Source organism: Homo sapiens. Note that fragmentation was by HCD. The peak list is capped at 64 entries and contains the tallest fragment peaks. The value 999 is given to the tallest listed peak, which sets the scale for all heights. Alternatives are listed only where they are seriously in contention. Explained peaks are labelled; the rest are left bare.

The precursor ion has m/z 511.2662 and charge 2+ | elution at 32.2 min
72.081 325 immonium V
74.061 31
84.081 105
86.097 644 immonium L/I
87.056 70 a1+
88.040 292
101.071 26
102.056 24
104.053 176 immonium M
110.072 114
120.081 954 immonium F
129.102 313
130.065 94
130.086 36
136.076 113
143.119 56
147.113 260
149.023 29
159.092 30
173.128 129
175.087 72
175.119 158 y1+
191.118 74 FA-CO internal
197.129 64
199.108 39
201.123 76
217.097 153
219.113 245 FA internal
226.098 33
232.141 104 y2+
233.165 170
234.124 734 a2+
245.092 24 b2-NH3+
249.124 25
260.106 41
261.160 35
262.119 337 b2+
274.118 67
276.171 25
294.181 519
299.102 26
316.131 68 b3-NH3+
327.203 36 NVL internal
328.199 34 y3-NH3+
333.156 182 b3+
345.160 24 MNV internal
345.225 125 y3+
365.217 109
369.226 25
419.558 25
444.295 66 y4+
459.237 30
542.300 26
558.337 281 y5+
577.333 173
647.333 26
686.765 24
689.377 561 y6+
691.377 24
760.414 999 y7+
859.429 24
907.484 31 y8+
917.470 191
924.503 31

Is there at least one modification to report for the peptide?
No modifications to list.

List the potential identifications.
- NFAMNVLGR, 99%

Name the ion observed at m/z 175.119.
The m/z 175.119 peak is y1+, meaning the last residue (R), charge 1+.

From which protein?
Nuclear pore membrane glycoprotein 210 (NUP210, Q8TEM1), residues 1238 to 1246.